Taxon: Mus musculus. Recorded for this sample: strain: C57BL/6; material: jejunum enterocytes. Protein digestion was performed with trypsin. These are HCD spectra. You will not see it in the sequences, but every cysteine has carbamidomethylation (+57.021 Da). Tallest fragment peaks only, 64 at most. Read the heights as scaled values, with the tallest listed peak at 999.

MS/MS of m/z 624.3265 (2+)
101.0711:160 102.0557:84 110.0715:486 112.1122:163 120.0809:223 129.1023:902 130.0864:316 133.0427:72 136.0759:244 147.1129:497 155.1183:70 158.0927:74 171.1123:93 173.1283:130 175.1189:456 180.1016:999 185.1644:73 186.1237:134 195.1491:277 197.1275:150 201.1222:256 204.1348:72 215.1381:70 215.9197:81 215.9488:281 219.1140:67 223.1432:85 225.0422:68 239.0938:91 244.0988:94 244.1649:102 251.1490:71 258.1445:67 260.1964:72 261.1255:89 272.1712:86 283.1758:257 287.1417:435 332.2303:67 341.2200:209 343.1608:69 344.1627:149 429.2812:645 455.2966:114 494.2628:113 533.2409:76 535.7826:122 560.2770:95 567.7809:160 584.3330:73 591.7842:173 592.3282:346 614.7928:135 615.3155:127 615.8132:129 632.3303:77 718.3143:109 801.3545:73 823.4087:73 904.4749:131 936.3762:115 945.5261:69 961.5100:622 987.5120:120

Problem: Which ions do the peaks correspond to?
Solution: 147.1129 y1 +K; 332.2303 y3 +GK; 429.2812 y4 +P; 904.4749 y8; 961.5100 y9 +G; 287.1417 b2 +[Acetyl]-IM; 344.1627 b3 +G; 718.3143 b6 +PNY; 129.1023 y1-H2O; 130.0864 y1-NH3; 801.3545 b7-H2O; 615.3155 precursor-H2O²⁺; 615.8132 precursor-NH3²⁺; 283.1758 int. PGK; 136.0759 Y immonium

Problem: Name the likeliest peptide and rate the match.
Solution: [Acetyl]-IMGPNYTPGKK
Chance of being right: 99%
Runners-up: none close